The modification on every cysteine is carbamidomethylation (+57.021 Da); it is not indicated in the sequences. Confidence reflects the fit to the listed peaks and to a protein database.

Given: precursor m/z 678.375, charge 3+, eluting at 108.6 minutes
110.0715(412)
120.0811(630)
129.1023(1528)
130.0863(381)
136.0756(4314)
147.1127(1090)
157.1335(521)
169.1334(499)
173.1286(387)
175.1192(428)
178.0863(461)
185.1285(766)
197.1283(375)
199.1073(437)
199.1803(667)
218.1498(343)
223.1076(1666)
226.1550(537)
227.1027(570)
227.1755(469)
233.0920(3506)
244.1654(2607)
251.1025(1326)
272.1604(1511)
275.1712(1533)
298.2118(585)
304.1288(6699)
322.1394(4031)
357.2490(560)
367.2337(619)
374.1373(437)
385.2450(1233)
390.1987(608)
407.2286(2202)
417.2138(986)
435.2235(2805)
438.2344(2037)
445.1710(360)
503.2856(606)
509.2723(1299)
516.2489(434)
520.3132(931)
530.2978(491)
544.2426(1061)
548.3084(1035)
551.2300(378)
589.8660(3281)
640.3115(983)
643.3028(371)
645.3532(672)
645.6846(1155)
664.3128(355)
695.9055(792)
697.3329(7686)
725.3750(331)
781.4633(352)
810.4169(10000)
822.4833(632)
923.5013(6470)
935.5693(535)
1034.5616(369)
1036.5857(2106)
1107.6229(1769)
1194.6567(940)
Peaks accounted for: 147.1127 is y1, 244.1654 is y2, 357.2490 is y3, 589.8660 is y10²⁺, 695.9055 is y12²⁺, 645.3532 is y17³⁺, 197.1283 is b2, 544.2426 is b5, 725.3750 is b13²⁺, 129.1023 is y1-H2O, 130.0863 is y1-NH3, 226.1550 is y2-H2O, 169.1334 is a2, 516.2489 is a5, 645.6846 is y17³⁺ isotope
Leading candidate: VPEM[Oxidation]AVPDVRLPEVQLPK
Est. probability: 90%
Lower-ranked matches: n/a
Modified residues: oxidation on M4; Formula: C91H153N23O27S; Matched intensity: 16%; Backbone bonds with an ion: 9 of 17; Protein: Periaxin (Prx, O55103); Protein positions: 570-587; Precursor neutral mass: 2032.103 Da; Residues the ladder does not order: E3-A5, P7-D8, V9-E13, V14-Q15
Looks chimeric with: YSALIIGMAYGAK (2+, m/z 679.36): 218.1498 is y2, 251.1025 is b2, 275.1712 is y3, 322.1394 is b3, 435.2235 is b4, 438.2344 is y4, 509.2723 is y5, 548.3084 is b5, 640.3115 is y6, 697.3329 is y7, 810.4169 is y8, 923.5013 is y9, 1036.5857 is y10, 1107.6229 is y11, 1194.6567 is y12

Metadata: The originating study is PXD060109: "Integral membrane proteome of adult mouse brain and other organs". Material from Mus musculus was analysed. Experimental condition: genotype: wild type; material: skeletal muscle; extract: integral membrane fraction (carbonate-extracted); time: adult. Protein cleavage by trypsin.